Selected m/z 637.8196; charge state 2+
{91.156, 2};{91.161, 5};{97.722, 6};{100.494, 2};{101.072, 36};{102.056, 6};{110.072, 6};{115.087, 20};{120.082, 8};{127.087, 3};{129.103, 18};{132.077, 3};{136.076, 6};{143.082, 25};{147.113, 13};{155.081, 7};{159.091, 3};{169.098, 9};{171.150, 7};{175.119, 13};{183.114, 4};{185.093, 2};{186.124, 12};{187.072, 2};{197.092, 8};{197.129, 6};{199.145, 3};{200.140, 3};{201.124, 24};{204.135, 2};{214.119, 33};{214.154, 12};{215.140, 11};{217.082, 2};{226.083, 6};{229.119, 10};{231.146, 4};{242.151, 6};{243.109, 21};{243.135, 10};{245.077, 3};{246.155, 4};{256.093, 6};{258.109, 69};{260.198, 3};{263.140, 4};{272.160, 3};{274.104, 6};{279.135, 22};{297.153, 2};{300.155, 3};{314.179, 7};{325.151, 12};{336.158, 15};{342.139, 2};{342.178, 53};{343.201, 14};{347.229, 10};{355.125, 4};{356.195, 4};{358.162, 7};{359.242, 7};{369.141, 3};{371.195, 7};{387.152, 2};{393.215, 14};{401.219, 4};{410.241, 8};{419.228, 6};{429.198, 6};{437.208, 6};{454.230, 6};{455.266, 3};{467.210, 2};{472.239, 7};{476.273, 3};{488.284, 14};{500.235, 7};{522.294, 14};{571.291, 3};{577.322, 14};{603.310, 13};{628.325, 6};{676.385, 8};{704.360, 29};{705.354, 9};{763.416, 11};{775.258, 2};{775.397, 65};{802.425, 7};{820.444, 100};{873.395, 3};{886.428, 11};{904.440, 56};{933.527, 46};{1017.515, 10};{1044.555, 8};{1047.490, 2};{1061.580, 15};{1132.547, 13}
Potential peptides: {"AADLEATDEIAR": 0.99}
PTMs: none; Monoisotopic mass: 1273.6150 Da; Error: +7.6 ppm; Matched intensity: 34%; Bond coverage: 10 of 11; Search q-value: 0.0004; Source protein: Urocanate hydratase (NEMVEDRAFT_v1g239590, A7RNH9); Residues: 458-469; Protein's organism: Nematostella vectensis; Precursor neutral mass: 1273.625 Da; Specificity: one end was not made by the enzyme; Order taken from the database: none
Assigned peaks:
ion	m/z
b3+	258.109
y7+	775.397
y8+	904.440
y6+	704.360
b2+	143.082
a2+	115.087
a4+	343.201
y4+	488.284
y5+	603.310
y10+	1132.547
y1+	175.119
y8-H2O+	886.428
y9+	1017.515
DLE internal	358.162
y3+	359.242
b4+	371.195
b5+	500.235
a5+	472.239
E immonium	102.056
ADLE internal	429.198
y2+	246.155
ADL internal	300.155

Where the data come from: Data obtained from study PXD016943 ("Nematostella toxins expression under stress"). Taxonomy: Nematostella vectensis. Sample conditions: material: whole polyps (3 females pooled); strain: North Carolina population; treatment: control (20 °C, normal conditions). Digestion was done with trypsin. Fragmentation: HCD; instrument: Q Exactive.